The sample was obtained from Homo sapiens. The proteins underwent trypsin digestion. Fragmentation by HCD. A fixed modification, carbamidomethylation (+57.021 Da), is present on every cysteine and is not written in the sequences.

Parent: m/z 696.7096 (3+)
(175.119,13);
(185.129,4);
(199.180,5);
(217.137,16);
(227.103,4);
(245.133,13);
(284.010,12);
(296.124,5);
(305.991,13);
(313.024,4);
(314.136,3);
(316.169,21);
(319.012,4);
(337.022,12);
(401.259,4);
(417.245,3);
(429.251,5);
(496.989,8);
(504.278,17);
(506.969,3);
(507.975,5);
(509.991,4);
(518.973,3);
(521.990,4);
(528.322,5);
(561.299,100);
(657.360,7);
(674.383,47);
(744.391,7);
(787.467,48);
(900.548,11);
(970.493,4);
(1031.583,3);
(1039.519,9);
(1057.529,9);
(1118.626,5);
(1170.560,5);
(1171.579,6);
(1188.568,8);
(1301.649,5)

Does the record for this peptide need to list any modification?
No.

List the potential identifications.
MLALVESPESMILLGSIER [very high, 99%]

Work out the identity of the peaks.
561.299 -> y5 | 787.467 -> y7 | 674.383 -> y6 | 316.169 -> b3 | 504.278 -> y4 | 217.137 -> a2 | 175.119 -> y1 | 245.133 -> b2 | 900.548 -> y8 | 1057.529 -> b10 | 1039.519 -> b10-H2O | 1188.568 -> b11 | 744.391 -> b7 | 657.360 -> b6 | 528.322 -> b5 | 296.124 -> internal ESP-H2O | 1170.560 -> b11-H2O | 429.251 -> b4 | 1118.626 -> y10 | 1301.649 -> b12 | 227.103 -> internal PE | 970.493 -> b9 | 185.129 -> internal LA | 401.259 -> a4 | 1031.583 -> y9 | 417.245 -> y3 | 314.136 -> internal ESP

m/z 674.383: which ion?
m/z 674.383 is y6: the last 6 residues (LGSIER), charge 1+.

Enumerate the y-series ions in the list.
y1, y3, y4, y5, y6, y7, y8, y9 and y10.

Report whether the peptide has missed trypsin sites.
Missed sites: 0.